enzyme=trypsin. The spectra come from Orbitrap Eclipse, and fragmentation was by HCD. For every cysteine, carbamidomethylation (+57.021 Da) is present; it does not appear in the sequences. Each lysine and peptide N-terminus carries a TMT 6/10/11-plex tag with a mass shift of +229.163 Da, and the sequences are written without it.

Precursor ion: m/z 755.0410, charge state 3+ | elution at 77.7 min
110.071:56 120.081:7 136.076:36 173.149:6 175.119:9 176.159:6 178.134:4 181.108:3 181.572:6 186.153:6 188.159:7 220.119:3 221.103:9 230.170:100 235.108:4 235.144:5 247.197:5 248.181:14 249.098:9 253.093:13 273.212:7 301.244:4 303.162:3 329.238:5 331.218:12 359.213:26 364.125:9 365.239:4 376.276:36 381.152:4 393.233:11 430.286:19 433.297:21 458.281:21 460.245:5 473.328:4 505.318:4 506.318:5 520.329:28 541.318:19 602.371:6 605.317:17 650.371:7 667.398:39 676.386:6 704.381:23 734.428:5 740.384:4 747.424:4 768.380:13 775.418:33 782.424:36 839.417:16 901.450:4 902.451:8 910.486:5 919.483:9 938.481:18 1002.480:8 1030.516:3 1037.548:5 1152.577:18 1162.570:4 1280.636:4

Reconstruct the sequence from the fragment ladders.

The precursor at m/z 755.0410, charge 3+, has a neutral mass of 2262.101 Da.

The y ladder begins at 19.018 (water plus a proton) and is read from the C-terminus:
y1 376.276: +357.258 = K(+229.16)
y2 433.297: +57.021 = G
y3 520.329: +87.032 = S
y4 667.398: +147.069 = F
y5 782.424: +115.026 = D
y6 919.483: +137.059 = H
y8 1162.570: +243.087 = a gap consistent with D + Q, or E + N, or G + W
From: last y ion; to: whole peptide (MH+); difference: 1100.54 = a gap (residues unknown)

b ladder (N-terminus first), start = proton (1.007):
b1 359.213: +358.206 = E with the terminal +229.16
b2 458.281: +99.068 = V
b3 605.317: +147.036 = M(+15.99)
b4 768.380: +163.063 = Y
b5 839.417: +71.037 = A
b6 1002.480: +163.063 = Y

Across the two ladders, b 1002.480 to the complement of y 1162.570: 99.07 = V

Together the steps give EVM(ox)YAYV<243.087>HDFSGK, with each open stretch written as its mass.

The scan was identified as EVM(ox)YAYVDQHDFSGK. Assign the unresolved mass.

DQ weighs 243.086, for the gap of 243.087.
The peptide's calculated mass is 2262.103 Da.

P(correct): 0.99
Peak assignments:
m/z 110.071: immonium H
m/z 120.081: immonium F
m/z 136.076: immonium Y
m/z 230.170: cleaved tag
m/z 235.108: int YA
m/z 253.093: int HD
m/z 331.218: a1
m/z 359.213: b1
m/z 376.276: y1
m/z 381.152: int DQH
m/z 430.286: a2
m/z 433.297: y2
m/z 458.281: b2
m/z 460.245: y6(2+)
m/z 520.329: y3
m/z 541.318: b3-CH4SO
m/z 605.317: b3
m/z 650.371: y4-NH3
m/z 667.398: y4
m/z 704.381: b4-CH4SO
m/z 740.384: a4
m/z 768.380: b4
m/z 775.418: b5-CH4SO
m/z 782.424: y5
m/z 839.417: b5
m/z 902.451: y6-NH3
m/z 919.483: y6
m/z 938.481: b6-CH4SO
m/z 1002.480: b6
m/z 1030.516: y7-NH3
m/z 1037.548: b7-CH4SO
m/z 1152.577: b8-CH4SO
m/z 1162.570: y8
m/z 1280.636: b9-CH4SO